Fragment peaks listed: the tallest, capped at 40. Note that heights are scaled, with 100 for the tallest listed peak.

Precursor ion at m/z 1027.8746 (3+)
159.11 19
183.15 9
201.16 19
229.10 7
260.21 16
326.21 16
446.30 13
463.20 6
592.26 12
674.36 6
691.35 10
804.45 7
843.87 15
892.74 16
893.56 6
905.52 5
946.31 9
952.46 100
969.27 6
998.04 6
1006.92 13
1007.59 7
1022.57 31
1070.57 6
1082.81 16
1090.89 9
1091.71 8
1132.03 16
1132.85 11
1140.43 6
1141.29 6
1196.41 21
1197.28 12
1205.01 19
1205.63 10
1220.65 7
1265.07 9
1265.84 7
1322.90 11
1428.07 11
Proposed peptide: EVPLDHEVLLQCRPPEGVPVAEVEWLK
Conf.: good, 90%
PTMs: none; Formula: C140H221N35O41S; Mass error: +0.5 ppm; Share of listed intensity explained: 40%; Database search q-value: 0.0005; Protein match: Netrin receptor UNC5B (Unc5b, Q8K1S3); Location: 163-189; Species: Mus musculus; Order not fixed by the main ion series: E1-V2, L4-D5, V8-L10, Q11-V18, P19-A21, V23-E24, L26-K27
Peaks accounted for: 159.11 = Imm-W; 201.16 = a2; 229.10 = b2; 260.21 = y2; 326.21 = b3; 446.30 = y3; 674.36 = y5; 691.35 = b6; 843.87 = y22 3+; 969.27 = y17 2+; 1006.92 = b18 2+; 1070.57 = y9; 1132.03 = y20 2+; 1140.43 = b21 2+; 1196.41 = y21 2+; 1205.01 = b22 2+; 1265.07 = y22 2+

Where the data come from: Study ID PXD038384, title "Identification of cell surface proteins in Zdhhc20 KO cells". The sample originates from Mus musculus. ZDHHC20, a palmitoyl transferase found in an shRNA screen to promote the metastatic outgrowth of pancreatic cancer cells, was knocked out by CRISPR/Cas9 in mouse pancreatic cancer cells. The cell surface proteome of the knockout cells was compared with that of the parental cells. Conditions of this sample: material: pancreatic cancer cells; genotype: wild type (parental); extract: cell surface biotinylation enrichment. Digestion enzyme: trypsin. Spectra were recorded on Orbitrap Fusion Lumos using HCD fragmentation. The fragment scans are low resolution (about ±0.5 m/z).